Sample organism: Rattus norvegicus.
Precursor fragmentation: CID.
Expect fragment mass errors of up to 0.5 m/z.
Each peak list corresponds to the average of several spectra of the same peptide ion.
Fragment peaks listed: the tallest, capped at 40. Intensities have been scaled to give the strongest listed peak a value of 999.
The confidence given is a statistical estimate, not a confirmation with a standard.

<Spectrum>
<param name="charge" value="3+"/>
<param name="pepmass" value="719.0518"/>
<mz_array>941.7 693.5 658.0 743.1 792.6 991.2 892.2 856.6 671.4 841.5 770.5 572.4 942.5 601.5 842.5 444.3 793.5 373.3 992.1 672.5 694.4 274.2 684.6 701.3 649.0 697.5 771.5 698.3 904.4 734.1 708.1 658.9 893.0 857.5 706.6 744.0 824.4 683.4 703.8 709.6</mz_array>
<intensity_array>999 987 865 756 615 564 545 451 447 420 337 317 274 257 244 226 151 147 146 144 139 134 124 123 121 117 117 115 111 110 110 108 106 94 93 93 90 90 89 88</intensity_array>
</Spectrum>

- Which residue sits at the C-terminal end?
  Arginine, i.e. R.

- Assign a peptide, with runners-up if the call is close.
  HHHTEVTPDFIAVVQAVVR
Estimated probability: 0.99

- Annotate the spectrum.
  m/z 274.2: y2
m/z 373.3: y3
m/z 444.3: y4
m/z 572.4: y5
m/z 601.5: b10(2+)
m/z 658.0: b11(2+)
m/z 671.4: y6
m/z 672.5: y6+i
m/z 693.5: b12(2+)
m/z 708.1: y13(2+)
m/z 734.1: b13-18(2+)
m/z 743.1: b13(2+)
m/z 770.5: y7
m/z 771.5: y7+i
m/z 792.6: b14(2+)
m/z 824.4: b7-18
m/z 841.5: y8
m/z 856.6: b15(2+)
m/z 892.2: b16(2+)
m/z 941.7: b17(2+)
m/z 991.2: b18(2+)

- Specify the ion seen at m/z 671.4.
  That peak, m/z 671.4, is y6: the last 6 residues (VQAVVR), charge 1+.

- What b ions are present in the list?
  b10, b11, b12, b13, b14, b15, b16, b17 and b18.

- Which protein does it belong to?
  Glutathione hydrolase 1 proenzyme (Ggt1, P07314), residues 530 to 548.

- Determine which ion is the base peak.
  m/z 941.7 is labelled b17(2+), which refers to the first 17 residues (HHHTEVTPDFIAVVQAV), charge 2+.